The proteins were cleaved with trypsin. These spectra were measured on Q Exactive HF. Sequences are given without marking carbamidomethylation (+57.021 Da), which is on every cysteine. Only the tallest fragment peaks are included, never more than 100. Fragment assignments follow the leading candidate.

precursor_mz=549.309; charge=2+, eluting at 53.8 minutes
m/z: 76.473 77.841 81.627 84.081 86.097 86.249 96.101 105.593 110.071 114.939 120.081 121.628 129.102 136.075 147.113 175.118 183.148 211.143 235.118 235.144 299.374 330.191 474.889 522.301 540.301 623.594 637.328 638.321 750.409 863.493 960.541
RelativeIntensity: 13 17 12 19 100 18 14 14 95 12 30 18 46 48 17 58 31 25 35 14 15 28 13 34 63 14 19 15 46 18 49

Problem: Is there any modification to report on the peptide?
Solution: None to report.

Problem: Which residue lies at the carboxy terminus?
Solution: Arginine (R).

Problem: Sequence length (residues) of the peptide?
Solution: A total of 9 residues.

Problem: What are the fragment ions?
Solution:
mz,ion
175.118,y1+
522.301,y4+
637.328,y5+
750.409,y6+
863.493,y7+
960.541,y8+
235.118,b2+
330.191,b3-H2O+
540.301,prec-H2O++
183.148,PL-CO internal
211.143,PL internal
86.097,imm(L/I)
110.071,imm(H)
120.081,imm(F)

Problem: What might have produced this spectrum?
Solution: HPLLDFSLR
Conf.: secure, 99%